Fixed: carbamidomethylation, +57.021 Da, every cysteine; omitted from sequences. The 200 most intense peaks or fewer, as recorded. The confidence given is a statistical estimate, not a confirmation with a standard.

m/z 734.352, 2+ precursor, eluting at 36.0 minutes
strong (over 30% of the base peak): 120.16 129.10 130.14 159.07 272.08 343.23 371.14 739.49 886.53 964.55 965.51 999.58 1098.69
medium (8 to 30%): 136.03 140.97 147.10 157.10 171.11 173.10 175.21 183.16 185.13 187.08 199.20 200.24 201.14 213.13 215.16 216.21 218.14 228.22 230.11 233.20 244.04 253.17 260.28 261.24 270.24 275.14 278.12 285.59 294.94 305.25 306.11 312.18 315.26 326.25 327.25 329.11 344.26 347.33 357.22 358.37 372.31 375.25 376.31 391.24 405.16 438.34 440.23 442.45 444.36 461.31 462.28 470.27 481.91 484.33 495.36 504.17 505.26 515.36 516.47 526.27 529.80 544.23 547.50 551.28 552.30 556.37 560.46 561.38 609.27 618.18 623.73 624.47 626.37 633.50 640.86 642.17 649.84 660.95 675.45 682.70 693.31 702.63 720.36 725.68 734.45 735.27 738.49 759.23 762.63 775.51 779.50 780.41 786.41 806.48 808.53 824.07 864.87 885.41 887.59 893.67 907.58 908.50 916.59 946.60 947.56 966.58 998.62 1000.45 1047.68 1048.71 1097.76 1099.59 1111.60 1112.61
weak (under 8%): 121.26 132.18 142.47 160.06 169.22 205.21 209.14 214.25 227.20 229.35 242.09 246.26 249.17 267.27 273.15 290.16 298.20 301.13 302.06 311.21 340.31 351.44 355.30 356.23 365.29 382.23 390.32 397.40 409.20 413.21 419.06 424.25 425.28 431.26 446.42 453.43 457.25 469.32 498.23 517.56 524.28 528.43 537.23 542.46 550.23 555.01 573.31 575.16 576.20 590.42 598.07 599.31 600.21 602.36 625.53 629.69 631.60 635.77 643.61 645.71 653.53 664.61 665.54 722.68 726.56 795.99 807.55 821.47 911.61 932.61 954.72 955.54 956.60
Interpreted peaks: y1 at 147.10, y2 at 260.28, y3 at 347.33, y4 at 461.31, y5 at 560.46, y6 at 675.45, y7 at 806.48, y8 at 907.58, y9 at 964.55, y10 at 1111.60, b2 at 171.11, b3 at 357.22, b8 at 908.50, y1-H2O at 129.10, y5-H2O at 542.46, p-H2O++ at 725.68, imm(W) at 159.07, y7 iso1 at 807.55, y9 iso1 at 965.51, y10 iso1 at 1112.61
Top hit: LGWM[Oxidation]GTMDVNSIK - 0.99
Elemental formula: C63H102N16O20S2
Matched intensity: 19%
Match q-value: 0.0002
Protein match: UPF0114 protein in repA1-repA2 intergenic region (BUpL02, Q9ZEZ0)
Precursor neutral mass: 1466.689 Da

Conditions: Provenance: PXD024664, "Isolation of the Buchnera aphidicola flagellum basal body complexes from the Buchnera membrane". Source organism: Buchnera aphidicola str. APS (Acyrthosiphon pisum). Sample details: strain: APS (symbiont of Acyrthosiphon pisum); material: Buchnera cells isolated from pea aphids; host: Acyrthosiphon pisum line LSR1, 4th instar. Cleavage enzyme: trypsin. The spectra were recorded on Orbitrap Fusion. Fragment masses are of low resolution, good to about 0.5 m/z.